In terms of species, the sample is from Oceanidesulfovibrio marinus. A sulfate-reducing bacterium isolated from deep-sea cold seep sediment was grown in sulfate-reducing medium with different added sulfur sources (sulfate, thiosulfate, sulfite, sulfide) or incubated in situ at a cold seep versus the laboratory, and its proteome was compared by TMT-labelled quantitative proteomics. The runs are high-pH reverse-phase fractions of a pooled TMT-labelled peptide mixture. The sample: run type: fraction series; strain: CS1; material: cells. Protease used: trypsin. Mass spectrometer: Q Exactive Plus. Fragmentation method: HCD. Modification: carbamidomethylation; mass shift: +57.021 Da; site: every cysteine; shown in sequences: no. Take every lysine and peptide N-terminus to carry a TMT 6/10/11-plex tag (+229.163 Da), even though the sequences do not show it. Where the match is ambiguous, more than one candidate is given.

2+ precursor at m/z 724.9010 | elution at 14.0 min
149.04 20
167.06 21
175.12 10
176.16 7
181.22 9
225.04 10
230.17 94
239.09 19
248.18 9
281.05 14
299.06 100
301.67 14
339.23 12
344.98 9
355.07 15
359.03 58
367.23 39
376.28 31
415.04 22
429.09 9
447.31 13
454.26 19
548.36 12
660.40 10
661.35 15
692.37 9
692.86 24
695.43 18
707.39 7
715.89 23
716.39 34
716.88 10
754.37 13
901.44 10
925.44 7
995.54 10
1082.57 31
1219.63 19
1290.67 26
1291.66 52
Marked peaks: y1 = 376.28 | y2 = 447.31 | y3 = 548.36 | y4 = 695.43 | y7 = 995.54 | y8 = 1082.57 | b1 = 367.23 | b2 = 454.26 | b5 = 754.37 | b6 = 901.44 | a1 = 339.23 | p-18(2+) = 715.89 | whole tag = 230.17 | p-18(2+) M+1 = 716.39
Potential peptides:
#1 HSGNEFTAK - confident, 99%
Modifications: only the fixed ones | Elemental formula: C58[13C]8H103N15[15N]2O19 | Precursor error: +3.4 ppm | Intensity explained: 40% | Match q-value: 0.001 | From protein: ABC transporter substrate-binding protein (DQK91_19555, A0A6P1ZEQ2) | Neutral mass: 1447.787 Da